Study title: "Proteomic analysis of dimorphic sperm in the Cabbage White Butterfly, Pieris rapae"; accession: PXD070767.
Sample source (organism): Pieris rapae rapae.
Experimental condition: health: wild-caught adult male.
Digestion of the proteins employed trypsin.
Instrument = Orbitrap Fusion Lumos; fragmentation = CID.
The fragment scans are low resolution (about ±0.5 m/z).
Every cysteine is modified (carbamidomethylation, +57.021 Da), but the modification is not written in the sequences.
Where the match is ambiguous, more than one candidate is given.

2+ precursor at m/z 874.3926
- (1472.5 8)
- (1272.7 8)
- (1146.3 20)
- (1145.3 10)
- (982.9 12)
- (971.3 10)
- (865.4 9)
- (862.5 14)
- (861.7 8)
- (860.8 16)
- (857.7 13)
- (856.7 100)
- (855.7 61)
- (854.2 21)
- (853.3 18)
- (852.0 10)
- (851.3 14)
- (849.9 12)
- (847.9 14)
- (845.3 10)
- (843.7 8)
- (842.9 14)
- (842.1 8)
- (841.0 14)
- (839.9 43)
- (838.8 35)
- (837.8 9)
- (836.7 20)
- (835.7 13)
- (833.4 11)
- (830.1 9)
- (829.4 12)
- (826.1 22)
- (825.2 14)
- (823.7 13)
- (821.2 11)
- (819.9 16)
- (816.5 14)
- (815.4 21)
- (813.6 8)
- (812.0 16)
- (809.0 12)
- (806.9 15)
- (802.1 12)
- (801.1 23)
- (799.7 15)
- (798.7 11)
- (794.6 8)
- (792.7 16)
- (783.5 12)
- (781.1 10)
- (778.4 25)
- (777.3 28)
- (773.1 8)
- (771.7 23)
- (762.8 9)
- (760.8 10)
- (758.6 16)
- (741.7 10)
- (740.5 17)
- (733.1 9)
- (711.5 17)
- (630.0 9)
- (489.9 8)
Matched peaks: 777.3 is y_7; 1145.3 is y_10; 630.0 is y_11^2; 711.5 is y_12^2; 856.7 is b_6; 971.3 is b_7; 1272.7 is b_10; 1472.5 is b_12; 865.4 is parent-H2O^2; 857.7 is b_6+i
Likeliest peptide: YYYIPRN[Deamidated]GEDAEEK, probability 98%
Modifications: deamidation on N7; Formula: C78H110N18O28; Precursor mass error: -1.7 ppm; Matched intensity: 20%; Bond coverage: 7 of 13; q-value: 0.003; From protein: Uncharacterized protein (A0A220K8J2); Neutral mass: 1746.771 Da; Residues the ladder does not order: P5-R6, G8-D10, A11-E12, E13-K14